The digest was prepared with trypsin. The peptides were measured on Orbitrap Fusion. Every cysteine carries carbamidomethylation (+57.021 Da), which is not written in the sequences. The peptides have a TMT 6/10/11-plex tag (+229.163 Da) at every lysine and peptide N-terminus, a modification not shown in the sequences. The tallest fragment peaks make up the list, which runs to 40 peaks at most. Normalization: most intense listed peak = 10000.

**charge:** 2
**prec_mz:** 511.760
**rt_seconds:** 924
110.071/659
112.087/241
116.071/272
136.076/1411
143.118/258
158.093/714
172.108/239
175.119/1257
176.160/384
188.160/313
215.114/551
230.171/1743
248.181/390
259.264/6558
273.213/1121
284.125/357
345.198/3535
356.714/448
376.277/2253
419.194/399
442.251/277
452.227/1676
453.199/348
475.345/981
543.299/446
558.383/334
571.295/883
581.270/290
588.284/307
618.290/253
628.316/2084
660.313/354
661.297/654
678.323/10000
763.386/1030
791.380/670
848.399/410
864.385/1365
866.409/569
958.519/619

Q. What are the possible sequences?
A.
1) DPEGYGR	99%

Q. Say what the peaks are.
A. R-NH3 immonium (112.09) | Y immonium (136.08) | y1-NH3 (158.09) | y1 (175.12) | y2-NH3 (215.11) | intact tag (230.17) | int(PEG) (284.13) | b1 (345.20) | b2 (442.25) | y4 (452.23) | a3 (543.30) | b3 (571.30) | y5 (581.27) | b4 (628.32) | y6-H2O (660.31) | y6-NH3 (661.30) | y6 (678.32) | a5 (763.39) | b5 (791.38) | b6 (848.40)

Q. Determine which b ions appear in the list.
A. b1, b2, b3, b4, b5 and b6.